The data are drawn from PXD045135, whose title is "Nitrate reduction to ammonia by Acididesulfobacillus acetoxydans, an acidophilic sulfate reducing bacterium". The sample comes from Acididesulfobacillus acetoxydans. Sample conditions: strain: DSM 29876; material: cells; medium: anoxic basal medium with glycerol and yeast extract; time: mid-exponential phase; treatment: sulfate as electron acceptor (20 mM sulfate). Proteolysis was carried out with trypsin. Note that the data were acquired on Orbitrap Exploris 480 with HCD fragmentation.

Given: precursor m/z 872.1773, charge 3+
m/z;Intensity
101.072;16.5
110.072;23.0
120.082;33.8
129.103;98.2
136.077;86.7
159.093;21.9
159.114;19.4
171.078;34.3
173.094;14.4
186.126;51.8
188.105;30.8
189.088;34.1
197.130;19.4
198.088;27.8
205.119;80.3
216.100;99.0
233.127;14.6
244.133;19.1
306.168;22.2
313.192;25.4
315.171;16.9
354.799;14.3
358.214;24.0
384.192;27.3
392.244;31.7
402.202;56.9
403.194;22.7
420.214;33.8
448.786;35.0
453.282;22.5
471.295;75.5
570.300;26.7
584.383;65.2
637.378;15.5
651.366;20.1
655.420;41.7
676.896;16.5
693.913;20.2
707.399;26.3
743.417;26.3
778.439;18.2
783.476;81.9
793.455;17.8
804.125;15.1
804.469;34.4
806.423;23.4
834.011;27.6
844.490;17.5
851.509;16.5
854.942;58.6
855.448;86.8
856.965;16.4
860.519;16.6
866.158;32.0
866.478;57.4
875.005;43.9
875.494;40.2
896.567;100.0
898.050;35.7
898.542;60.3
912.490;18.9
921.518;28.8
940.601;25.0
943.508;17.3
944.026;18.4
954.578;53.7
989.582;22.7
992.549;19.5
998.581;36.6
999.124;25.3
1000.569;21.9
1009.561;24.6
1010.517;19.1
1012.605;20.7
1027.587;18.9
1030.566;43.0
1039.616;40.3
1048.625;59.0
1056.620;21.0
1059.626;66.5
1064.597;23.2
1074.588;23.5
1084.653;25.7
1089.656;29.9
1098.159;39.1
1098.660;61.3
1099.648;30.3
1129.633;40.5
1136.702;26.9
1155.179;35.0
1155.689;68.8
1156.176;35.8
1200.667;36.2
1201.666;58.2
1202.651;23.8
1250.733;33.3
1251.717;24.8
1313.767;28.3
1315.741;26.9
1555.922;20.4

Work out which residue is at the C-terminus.
Valine, symbol V.

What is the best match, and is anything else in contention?
TAGKILAQIYPQLLRQLSTVNTSV
Match probability: 99%

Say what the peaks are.
* 896.57 = b9
* 136.08 = imm Y
* 783.48 = b8
* 205.12 = y2
* 471.30 = b5
* 1155.69 = b21^2+i
* 1059.63 = b10
* 584.38 = b6
* 1098.66 = b20^2+i
* 1048.63 = b19^2
* 402.20 = y4-H2O
* 954.58 = b17^2
* 655.42 = b7
* 1039.62 = b19-H2O^2
* 1098.16 = b20^2
* 1200.67 = y11-NH3
* 898.05 = b16^2
* 448.79 = b9^2
* 1155.18 = b21^2
* 420.21 = y4
* 866.16 = precursor-H2O^3
* 392.24 = b8^2
* 1089.66 = b20-NH3^2
* 1313.77 = y12-NH3
* 834.01 = b15^2
* 313.19 = internal-LAQ
* 358.21 = b4
* 989.58 = b18-NH3^2
* 403.19 = y4-NH3
* 453.28 = b5-H2O
* 306.17 = y3
* 1555.92 = y14
* 778.44 = y14^2
* 315.17 = internal-TVN
* 101.07 = imm Q
* 173.09 = b2

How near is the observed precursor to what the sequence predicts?
That is an error of +9.4 ppm, since the calculated m/z is 872.1691.

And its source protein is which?
Dipicolinic acid synthetase, A subunit (DEACI_0973, A0A8S0WQB5), residues 279 to 302.